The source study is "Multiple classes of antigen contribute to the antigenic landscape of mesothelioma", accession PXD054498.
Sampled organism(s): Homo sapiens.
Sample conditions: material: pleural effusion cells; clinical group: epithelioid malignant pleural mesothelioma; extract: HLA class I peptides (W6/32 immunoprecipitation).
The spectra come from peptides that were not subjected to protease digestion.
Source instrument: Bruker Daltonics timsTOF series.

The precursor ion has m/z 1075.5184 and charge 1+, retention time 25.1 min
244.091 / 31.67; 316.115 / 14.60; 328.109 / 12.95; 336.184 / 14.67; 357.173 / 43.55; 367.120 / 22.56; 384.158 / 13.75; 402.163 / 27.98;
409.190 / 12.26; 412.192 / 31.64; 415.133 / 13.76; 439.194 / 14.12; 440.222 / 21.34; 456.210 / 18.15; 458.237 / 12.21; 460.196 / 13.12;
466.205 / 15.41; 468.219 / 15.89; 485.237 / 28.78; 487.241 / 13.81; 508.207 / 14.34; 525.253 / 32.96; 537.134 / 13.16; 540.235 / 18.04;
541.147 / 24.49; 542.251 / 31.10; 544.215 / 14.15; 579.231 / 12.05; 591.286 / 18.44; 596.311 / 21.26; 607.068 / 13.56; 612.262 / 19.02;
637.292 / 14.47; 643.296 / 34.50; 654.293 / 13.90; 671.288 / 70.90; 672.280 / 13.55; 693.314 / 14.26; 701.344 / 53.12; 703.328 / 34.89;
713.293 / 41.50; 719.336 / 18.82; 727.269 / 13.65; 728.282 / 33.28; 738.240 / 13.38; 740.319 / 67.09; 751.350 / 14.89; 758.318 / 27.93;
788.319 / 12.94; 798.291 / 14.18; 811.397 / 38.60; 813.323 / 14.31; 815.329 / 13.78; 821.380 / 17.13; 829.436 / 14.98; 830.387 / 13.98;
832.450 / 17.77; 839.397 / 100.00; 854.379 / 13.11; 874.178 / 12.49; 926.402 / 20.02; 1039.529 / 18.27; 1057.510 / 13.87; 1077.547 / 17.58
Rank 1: NEIQGESVSL
Estimated probability: 0.99
PTMs: none | Monoisotopic mass: 1074.5193 Da | Explained intensity: 43% | Cleavages seen: 6 of 9 | From protein: Histone acetyltransferase p300 (EP300, Q09472) | Observed mass: 1074.511 Da | Order taken from the database: N1-E2, V8-L10
Peak assignments: 244.09 (b2), 357.17 (b3), 402.16 (int. QGES), 485.24 (b4), 542.25 (b5), 591.29 (y6), 643.30 (a6), 654.29 (b6-NH3), 671.29 (b6), 672.28 (b6 isotope), 701.34 (y7-H2O), 719.34 (y7), 740.32 (b7-H2O), 758.32 (b7), 832.45 (y8), 839.40 (b8-H2O), 926.40 (b9-H2O), 1057.51 (precursor-H2O)